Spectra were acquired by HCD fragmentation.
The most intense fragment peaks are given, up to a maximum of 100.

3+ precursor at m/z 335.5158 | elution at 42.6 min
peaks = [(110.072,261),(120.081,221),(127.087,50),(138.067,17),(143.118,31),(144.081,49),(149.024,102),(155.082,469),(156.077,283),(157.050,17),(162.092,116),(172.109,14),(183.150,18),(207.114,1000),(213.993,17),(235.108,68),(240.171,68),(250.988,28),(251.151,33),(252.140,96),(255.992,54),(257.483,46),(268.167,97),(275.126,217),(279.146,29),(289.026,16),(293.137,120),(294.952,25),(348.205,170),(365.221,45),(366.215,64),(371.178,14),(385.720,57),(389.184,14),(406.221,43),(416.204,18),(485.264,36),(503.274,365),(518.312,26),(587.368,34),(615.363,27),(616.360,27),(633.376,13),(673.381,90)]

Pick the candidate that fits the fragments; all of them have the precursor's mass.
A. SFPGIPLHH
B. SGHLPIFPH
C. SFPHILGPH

A

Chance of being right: 99%
Peak labels: 110.072 -> imm(H) | 120.081 -> imm(F) | 127.087 -> int(PG-CO) | 138.067 -> y1-H2O | 155.082 -> int(PG) | 156.077 -> y1 | 207.114 -> a2 | 235.108 -> b2 | 251.151 -> int(LH) | 252.140 -> y4^2 | 257.483 -> y7^3 | 268.167 -> int(PGI) | 275.126 -> y2-H2O | 293.137 -> y2 | 348.205 -> int(PLH) | 365.221 -> int(PGIP) | 385.720 -> y7^2 | 389.184 -> b4 | 406.221 -> y3 | 485.264 -> y4-H2O | 503.274 -> y4 | 615.363 -> int(PGIPLH) | 616.360 -> y5 | 673.381 -> y6